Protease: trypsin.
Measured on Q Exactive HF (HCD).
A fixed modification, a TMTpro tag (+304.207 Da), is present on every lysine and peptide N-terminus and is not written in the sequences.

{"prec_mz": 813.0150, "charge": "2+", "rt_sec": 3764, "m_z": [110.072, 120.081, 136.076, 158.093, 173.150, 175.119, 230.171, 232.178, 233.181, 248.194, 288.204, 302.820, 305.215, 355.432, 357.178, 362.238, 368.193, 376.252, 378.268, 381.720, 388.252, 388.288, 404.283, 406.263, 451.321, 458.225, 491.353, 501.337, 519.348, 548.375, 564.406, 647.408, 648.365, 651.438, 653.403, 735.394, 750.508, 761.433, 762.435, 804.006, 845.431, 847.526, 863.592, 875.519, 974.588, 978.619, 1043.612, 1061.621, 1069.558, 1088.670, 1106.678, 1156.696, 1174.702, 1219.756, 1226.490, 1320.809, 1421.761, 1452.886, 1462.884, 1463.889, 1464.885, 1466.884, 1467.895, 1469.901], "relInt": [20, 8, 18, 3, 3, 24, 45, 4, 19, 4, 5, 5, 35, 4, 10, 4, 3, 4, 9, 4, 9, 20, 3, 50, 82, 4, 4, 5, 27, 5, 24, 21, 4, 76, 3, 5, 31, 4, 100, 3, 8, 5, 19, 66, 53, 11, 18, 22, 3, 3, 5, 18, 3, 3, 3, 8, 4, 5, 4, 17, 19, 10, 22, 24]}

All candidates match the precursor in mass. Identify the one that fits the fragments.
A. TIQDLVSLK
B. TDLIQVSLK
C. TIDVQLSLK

A, sequence TIQDLVSLK.

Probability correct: 99%
Annotation: intact tag 305.215, int IQD 357.178, a1 378.268, b1 406.263, y1 451.321, a2 491.353, b2-H2O 501.337, b2 519.348, y2 564.406, b3 647.408, y3 651.438, y4 750.508, b4 762.435, parent-H2O²⁺ 804.006, a5 847.526, y5 863.592, b5 875.519, b6 974.588, y6 978.619, b7-H2O 1043.612, b7 1061.621, y7-H2O 1088.670, y7 1106.678, b8-H2O 1156.696, b8 1174.702, y8 1219.756